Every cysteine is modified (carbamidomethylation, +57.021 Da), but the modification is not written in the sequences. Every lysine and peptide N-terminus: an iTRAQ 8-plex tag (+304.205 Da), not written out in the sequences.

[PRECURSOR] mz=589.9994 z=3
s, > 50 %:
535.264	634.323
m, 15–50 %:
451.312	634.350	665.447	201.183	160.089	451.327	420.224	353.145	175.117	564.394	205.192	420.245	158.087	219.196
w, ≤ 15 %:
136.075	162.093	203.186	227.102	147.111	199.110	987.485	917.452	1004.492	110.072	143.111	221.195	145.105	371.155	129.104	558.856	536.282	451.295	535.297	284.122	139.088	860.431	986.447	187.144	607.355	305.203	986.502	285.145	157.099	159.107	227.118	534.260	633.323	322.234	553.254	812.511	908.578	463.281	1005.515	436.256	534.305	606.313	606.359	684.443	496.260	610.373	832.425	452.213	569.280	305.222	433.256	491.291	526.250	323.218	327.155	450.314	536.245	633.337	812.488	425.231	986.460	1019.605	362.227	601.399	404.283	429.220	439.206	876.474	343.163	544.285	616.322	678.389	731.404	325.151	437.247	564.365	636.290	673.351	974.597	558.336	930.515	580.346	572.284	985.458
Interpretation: DDVPEGSVTLK, high
PTMs: only the fixed ones
Chemical formula: C63[13C]14H130N18[15N]2O26
Monoisotopic mass: 1766.9876 Da
Precursor mass error: -6.3 ppm
Share of listed intensity explained: 34%
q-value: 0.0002
Protein: Ig-like domain-containing protein (BTNL2, A0ABI7Z6G8)
Protein's organism: Felis catus
Order taken from the database: P4-E5
Peak identities: 284.122 int(PEG), 371.155 int(PEGS), 420.245 b1, 451.312 y1, 535.264 b2, 564.394 y2, 616.322 b3-H2O, 634.323 b3, 665.447 y3, 860.431 b5, 908.578 y6, 917.452 b6, 986.460 b7-H2O, 1004.492 b7, 1019.605 y7-H2O

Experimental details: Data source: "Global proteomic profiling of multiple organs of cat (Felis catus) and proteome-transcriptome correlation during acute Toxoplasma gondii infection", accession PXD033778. Origin (species): Felis catus. Sample conditions: time: 7 days post-infection. The sample was digested using trypsin. MS/MS acquired on TripleTOF 5600.